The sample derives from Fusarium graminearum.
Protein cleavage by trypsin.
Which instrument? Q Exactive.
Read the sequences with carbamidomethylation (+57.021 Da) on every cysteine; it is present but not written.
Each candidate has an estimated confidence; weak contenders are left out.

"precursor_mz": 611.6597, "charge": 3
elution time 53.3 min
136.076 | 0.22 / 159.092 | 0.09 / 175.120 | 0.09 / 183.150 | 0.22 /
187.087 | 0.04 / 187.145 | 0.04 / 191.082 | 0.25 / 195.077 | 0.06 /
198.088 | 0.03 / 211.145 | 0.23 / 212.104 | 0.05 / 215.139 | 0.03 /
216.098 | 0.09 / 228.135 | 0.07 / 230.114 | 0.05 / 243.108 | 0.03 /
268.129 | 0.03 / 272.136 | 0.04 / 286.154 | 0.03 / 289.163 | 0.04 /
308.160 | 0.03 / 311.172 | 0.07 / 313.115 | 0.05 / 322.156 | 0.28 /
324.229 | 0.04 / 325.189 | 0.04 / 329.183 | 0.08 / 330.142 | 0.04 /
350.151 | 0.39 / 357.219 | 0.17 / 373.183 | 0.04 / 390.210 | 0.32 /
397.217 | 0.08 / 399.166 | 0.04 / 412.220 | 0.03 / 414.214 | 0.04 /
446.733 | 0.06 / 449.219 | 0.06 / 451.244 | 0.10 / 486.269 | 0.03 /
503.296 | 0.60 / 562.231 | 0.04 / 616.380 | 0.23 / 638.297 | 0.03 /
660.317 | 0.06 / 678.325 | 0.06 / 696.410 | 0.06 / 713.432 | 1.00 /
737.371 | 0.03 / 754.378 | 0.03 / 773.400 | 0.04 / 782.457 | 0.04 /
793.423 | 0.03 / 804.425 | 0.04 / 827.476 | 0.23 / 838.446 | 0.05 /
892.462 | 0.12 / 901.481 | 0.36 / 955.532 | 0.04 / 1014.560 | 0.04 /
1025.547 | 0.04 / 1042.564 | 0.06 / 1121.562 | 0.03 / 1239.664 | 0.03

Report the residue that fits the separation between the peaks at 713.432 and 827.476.
The peaks are 114.044 apart, matching asparagine (N) with residue mass 114.043.

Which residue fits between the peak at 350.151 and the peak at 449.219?
The difference is 99.068, which corresponds to valine (V), residue mass 99.068.

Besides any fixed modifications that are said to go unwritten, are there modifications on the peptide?
None to report.

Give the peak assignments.
175.120 = y1, 289.163 = y2, 390.210 = y3, 503.296 = y4, 616.380 = y5, 713.432 = y6, 357.219 = y6²⁺, 827.476 = y7, 955.532 = y8, 1042.564 = y9, 350.151 = b2, 449.219 = b3, 678.325 = b5, 272.136 = y2-NH3, 373.183 = y3-NH3, 486.269 = y4-NH3, 696.410 = y6-NH3, 1025.547 = y9-NH3, 1239.664 = y11-NH3, 660.317 = b5-H2O, 773.400 = b6-H2O, 322.156 = a2, 183.150 = internal-PL-CO, 187.145 = internal-TL-CO, 198.088 = internal-SQ-H2O, 211.145 = internal-PL, 212.104 = internal-NP, 215.139 = internal-TL, 216.098 = internal-SQ, 228.135 = internal-VQ, 230.114 = internal-QT, 243.108 = internal-QN, 286.154 = internal-WV, 311.172 = internal-VQT-H2O, 324.229 = internal-PLI, 325.189 = internal-NPL, 329.183 = internal-VQT, 330.142 = internal-SQN, 414.214 = internal-WVQ, 136.076 = Y immonium, 159.092 = W immonium

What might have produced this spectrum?
YWVQTLSQNPLITNR - 99%

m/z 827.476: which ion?
Ion y7 is the peak at m/z 827.476: the last 7 residues (NPLITNR), charge 1+.